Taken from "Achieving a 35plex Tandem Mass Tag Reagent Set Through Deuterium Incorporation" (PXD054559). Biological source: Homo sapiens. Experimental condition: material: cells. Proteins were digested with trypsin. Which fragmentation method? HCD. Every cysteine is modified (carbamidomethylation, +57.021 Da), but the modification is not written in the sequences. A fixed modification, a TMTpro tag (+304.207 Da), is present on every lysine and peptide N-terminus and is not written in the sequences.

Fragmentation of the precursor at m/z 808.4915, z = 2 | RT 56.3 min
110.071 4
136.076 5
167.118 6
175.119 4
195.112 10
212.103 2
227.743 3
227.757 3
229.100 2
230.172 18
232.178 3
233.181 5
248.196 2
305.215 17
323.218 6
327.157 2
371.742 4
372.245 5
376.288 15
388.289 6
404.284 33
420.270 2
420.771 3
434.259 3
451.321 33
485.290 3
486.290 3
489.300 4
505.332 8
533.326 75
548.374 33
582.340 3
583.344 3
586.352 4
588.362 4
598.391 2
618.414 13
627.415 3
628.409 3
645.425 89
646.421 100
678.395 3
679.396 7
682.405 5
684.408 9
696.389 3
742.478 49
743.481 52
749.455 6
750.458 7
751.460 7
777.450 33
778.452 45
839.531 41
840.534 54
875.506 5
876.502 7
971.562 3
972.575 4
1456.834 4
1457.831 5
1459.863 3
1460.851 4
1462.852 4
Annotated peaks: y1 +K (451.321), y2 +P (548.374), y3 +P (645.425), y4 +P (742.478), y4 2+ (371.742), y5 +P (839.531), y5 2+ (420.270), b1 +V (404.284), b2 +E (533.326), b4 +IM (777.450), b6 +PP (971.562), y3-H2O (627.415), a1 (376.288), a2 (505.332), a3 (618.414), a4 (749.455), int PP-CO (167.118), int PP (195.112), int MP (229.100), intact tag (305.215)
Call: VEIMPPPPK (confidence 99%)
Mods: only the fixed ones
Chemical formula: C63[13C]14H128N12[15N]4O18S
Precursor mass error: +1.2 ppm
Share of listed intensity explained: 52%
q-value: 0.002
Order not shown by the fragments: I3-M4